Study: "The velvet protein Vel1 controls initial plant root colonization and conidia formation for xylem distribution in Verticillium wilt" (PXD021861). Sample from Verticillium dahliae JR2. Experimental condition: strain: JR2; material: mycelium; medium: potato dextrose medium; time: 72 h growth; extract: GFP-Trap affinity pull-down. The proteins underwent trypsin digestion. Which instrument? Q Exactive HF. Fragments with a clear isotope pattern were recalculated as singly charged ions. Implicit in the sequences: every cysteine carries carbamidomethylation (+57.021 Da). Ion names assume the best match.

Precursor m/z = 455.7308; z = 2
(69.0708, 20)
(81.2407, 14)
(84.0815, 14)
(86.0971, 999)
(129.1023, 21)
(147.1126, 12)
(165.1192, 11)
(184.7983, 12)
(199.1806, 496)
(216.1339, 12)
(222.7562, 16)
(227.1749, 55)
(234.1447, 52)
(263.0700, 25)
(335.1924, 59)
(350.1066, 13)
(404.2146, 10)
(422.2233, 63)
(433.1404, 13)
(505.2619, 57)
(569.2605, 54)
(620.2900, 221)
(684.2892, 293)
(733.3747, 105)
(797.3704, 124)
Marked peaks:
86.10	imm L/I
199.18	a2
684.29	y6
620.29	y6-CH4SO
797.37	y7
733.37	y7-CH4SO
422.22	y4
335.19	y3
505.26	y5-CH4SO
227.17	b2
569.26	y5
234.14	y2
263.07	internal-DM(ox)
129.10	y1-H2O
84.08	imm K-NH3
147.11	y1
216.13	y2-H2O
404.21	y4-H2O
Suggested sequence: IIDM(ox)STSK
Posterior probability: 99%
Modifications: oxidation on M4
Share of listed intensity explained: 96%
Bonds covered: 7 of 7
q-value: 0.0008
Measured neutral mass: 909.447 Da
Residues whose order the peaks leave open: none